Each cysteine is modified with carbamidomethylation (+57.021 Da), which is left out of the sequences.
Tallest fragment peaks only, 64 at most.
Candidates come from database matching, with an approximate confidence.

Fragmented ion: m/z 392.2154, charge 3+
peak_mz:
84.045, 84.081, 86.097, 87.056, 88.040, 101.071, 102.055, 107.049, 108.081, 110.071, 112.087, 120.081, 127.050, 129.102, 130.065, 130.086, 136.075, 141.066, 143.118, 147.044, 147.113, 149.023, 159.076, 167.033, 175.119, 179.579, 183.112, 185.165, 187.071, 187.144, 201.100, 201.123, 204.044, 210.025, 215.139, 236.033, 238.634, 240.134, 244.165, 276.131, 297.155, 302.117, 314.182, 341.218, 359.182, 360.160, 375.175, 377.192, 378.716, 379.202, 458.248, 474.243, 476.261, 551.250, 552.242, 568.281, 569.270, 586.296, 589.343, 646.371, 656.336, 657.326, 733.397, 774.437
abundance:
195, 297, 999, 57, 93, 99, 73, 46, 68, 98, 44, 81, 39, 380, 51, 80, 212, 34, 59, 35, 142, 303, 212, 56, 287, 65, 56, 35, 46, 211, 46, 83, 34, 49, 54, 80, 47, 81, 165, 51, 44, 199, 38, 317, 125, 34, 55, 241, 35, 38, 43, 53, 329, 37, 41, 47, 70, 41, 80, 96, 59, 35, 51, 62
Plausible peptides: {"DATIQELKEK": 0.90}
PTMs: none
Calculated mass: 1173.6241 Da
Error: +0.2 ppm
Bond coverage: 4 of 9
Protein's organism: Homo sapiens
Peak assignments: immonium E-H2O = 84.045 | immonium K-NH3 = 84.081 | immonium L/I = 86.097 | a1 = 88.040 | immonium Q = 101.071 | immonium E = 102.055 | y1-H2O = 129.102 | y1-NH3 = 130.086 | y1 = 147.113 | a2 = 159.076 | b2 = 187.071 | y6-H2O^2 = 378.716 | y6-NH3^2 = 379.202 | y5 = 646.371 | y6 = 774.437

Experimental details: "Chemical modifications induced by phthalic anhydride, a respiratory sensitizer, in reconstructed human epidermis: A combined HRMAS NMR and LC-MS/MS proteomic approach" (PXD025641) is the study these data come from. Material from Homo sapiens was analysed. Sample details: material: reconstructed human epidermis. Protein cleavage by trypsin. The peptides were measured on Q Exactive HF.